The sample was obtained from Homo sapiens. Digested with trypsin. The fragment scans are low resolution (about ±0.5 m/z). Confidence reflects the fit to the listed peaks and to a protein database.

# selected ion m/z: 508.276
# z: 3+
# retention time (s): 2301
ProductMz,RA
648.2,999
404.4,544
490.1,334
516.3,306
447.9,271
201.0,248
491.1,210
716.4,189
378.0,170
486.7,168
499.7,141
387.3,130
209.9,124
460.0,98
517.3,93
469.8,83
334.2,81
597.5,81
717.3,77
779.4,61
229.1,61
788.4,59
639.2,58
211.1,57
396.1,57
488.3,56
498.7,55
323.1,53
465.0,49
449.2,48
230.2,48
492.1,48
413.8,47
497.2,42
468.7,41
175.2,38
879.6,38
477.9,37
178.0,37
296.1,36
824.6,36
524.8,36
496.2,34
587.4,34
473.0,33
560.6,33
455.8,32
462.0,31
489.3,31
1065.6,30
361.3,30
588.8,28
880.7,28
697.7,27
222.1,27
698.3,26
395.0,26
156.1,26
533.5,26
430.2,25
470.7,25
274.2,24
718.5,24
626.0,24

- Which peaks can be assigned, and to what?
  175.2 → y1 +R
274.2 → y2 +V
387.3 → y3 +I
516.3 → y4 +E
404.4 → y6++ +YK
1065.6 → y8 +EE
533.5 → y8++
597.5 → y9++ +K
648.2 → y10++ +T
229.1 → b2 +DI
587.4 → b5 +TKE
716.4 → b6 +E
460.0 → y7-H2O++
201.0 → a2
517.3 → y4 M+1
717.3 → b6 M+1

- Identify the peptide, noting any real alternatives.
  DITKEEYKEIVR
Estimated confidence: firm, 98%

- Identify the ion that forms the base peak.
  The peak at m/z 648.2 is assigned to y10++, which represents the last 10 residues (TKEEYKEIVR), charge 2+.

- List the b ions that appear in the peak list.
  b2, b5 and b6.

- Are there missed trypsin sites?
  The number of missed sites is 2: after K4 and K8.

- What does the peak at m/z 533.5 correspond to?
  Peak m/z 533.5 -> y8++: the last 8 residues (EEYKEIVR), charge 2+.